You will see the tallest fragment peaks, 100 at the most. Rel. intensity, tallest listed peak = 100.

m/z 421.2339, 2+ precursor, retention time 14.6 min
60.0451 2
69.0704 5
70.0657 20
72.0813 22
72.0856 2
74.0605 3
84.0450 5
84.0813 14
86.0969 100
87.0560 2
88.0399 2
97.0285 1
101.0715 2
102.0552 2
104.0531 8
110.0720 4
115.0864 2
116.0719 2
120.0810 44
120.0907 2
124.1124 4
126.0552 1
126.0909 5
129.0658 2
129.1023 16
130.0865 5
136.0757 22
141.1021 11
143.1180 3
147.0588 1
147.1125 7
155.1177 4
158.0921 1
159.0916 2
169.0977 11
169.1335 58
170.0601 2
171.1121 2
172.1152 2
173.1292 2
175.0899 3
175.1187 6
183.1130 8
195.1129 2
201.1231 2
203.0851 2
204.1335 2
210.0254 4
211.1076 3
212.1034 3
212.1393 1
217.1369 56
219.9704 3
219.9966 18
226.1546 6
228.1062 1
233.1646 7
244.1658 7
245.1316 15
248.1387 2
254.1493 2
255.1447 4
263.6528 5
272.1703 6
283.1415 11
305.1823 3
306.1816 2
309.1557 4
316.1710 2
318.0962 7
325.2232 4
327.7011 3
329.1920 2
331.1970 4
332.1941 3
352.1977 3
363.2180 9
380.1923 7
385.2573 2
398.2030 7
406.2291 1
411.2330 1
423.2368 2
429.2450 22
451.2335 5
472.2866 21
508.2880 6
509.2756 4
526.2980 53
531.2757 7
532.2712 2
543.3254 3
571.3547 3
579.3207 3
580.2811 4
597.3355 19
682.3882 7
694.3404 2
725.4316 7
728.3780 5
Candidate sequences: {"IMAPPNAK": "99%"}
Precursor error: +0.6 ppm | Share of listed intensity explained: 46% | Bonds covered: 6 of 7 | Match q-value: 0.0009 | Taxon: Plasmodium falciparum | Observed mass: 840.453 Da | Residues whose order the peaks leave open: N6-A7
Peak annotations: immonium L/I = 86.10, a2 = 217.14, y5 = 526.30, y4 = 429.25, immonium P = 70.07, y6 = 597.34, y1-H2O = 129.10, b2 = 245.13, immonium K-NH3 = 84.08, int. PNA = 283.14, immonium M = 104.05, y1 = 147.11, int. APPN = 380.19, y1-NH3 = 130.09, y5^2+ = 263.65, y7 = 728.38, int. PPN = 309.16, y5-NH3 = 509.28, y3 = 332.19, immonium N = 87.06, y2-NH3 = 201.12, b3 = 316.17, y4-H2O = 411.23

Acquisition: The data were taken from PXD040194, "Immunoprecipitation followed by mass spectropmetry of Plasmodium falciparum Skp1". Sample species: Plasmodium falciparum 3D7. Proteins were proteolysed with trypsin. How were the spectra acquired? On Q Exactive HF, using HCD.